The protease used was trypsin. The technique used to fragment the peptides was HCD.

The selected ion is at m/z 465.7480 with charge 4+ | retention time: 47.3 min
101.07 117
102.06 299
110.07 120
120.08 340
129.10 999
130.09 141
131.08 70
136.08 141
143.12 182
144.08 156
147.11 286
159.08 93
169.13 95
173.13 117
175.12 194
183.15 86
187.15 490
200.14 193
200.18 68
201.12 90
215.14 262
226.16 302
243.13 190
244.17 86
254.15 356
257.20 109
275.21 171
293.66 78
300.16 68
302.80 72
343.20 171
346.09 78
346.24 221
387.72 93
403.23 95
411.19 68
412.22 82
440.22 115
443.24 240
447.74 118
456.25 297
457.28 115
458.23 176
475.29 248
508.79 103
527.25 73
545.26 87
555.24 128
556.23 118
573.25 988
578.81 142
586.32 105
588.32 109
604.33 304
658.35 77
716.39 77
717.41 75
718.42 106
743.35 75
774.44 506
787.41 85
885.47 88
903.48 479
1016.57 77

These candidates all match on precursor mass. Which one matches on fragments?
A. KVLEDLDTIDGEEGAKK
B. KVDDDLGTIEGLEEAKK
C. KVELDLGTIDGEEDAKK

Choice B, KVDDDLGTIEGLEEAKK. b and y ions matched to peaks: 3 for A, 14 for B and 3 for C.

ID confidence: secure, 99%
Annotation:
102.06,imm(E)
129.10,y1-H2O
130.09,y1-NH3
131.08,GT-CO internal
147.11,y1
159.08,GT internal
187.15,TI-CO internal
200.14,AK internal
200.18,a2
215.14,TI internal
243.13,IE internal
257.20,y2-H2O
275.21,y2
293.66,y5-H2O 2+
300.16,IEG internal
343.20,b3
346.09,DDD internal
346.24,y3
387.72,y7 2+
440.22,b4-H2O
443.24,y8-H2O 2+
457.28,y4-H2O
458.23,b4
475.29,y4
508.79,y9 2+
545.26,a5
555.24,b5-H2O
556.23,b5-NH3
573.25,b5
578.81,y11-H2O 2+
586.32,y5-H2O
604.33,y5
717.41,y6
774.44,y7
885.47,y8-H2O
903.48,y8
1016.57,y9